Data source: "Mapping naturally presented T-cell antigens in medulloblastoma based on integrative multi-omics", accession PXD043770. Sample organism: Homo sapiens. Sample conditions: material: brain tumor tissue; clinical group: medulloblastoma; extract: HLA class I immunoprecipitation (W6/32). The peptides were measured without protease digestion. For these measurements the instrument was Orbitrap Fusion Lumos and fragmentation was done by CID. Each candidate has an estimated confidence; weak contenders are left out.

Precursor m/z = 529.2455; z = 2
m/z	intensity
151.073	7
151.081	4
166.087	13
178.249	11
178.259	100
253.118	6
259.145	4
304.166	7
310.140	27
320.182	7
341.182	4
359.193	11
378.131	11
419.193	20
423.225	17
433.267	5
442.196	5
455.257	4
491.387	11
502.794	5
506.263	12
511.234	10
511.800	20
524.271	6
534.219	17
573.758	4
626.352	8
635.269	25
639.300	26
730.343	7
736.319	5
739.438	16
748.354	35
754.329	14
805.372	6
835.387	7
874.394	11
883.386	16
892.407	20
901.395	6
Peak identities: 166.087 (y1 +F); 253.118 (y2 +S); 310.140 (y3 +G); 423.225 (y4 +L); 524.271 (y5 +T); 639.300 (y6 +D); 754.329 (y7 +D); 901.395 (y8 +F); 304.166 (b3 +GVF); 419.193 (b4 +D); 534.219 (b5 +D); 635.269 (b6 +T); 748.354 (b7 +L); 805.372 (b8 +G); 892.407 (b9 +S); 506.263 (y5-18); 736.319 (y7-18); 883.386 (y8-18); 730.343 (b7-18); 874.394 (b9-18); 359.193 (internal TLGS); 378.131 (internal FDD)
Candidate: GVFDDTLGSF, firm
Formula: C48H68N10O17 | Mass error: +0.1 ppm | Explained intensity: 58% | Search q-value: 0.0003 | Observed mass: 1056.476 Da | Order not fixed by the main ion series: G1-V2
Likely also present: EVIGQVLSTL [z=2] - 320.182 (y3); 433.267 (y4); 626.352 (b6); 739.438 (b7)